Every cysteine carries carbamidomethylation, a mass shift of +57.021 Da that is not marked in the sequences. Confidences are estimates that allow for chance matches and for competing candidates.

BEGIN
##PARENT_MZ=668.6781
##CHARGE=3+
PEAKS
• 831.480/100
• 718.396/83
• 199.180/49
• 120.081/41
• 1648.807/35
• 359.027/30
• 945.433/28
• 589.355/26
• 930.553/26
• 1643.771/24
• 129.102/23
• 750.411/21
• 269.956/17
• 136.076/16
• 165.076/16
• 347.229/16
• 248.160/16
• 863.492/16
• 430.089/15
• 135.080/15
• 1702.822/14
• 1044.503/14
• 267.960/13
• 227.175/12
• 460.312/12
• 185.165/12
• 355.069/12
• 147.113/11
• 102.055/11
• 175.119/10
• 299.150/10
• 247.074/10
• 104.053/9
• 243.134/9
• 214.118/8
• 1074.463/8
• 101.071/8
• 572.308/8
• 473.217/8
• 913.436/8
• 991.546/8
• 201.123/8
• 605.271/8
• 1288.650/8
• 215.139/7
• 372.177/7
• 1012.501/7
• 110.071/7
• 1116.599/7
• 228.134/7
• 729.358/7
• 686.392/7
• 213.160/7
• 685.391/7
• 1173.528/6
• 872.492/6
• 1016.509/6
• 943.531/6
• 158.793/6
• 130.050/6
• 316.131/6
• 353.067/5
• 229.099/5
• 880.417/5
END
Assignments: y15 1648.807, b8 945.433, b9 1044.503, y1 175.119, b8^2 473.217, y12 1288.650, b2 228.134
Best candidate: NLKSCLDNVNVVSVDTAR
ID confidence: 90%
Modifications: only the fixed ones
Molecular formula: C82H142N26O30S
Precursor mass error: +0.9 ppm
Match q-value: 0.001
Protein's organism: Homo sapiens
Precursor neutral mass: 2003.012 Da
Stretches of unproven order: N1-L2, S4-L6, D7-N8, N10-A17

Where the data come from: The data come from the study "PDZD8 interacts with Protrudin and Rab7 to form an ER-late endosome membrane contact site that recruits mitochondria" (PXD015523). Sample origin: Homo sapiens. Experimental condition: strain: HCT116; material: cells; treatment: DSP crosslinking; extract: immunoprecipitation, on-bead tryptic digest. Proteins were digested with trypsin. Source instrument: Q Exactive Plus. Note that fragments of known charge are reported as if singly charged.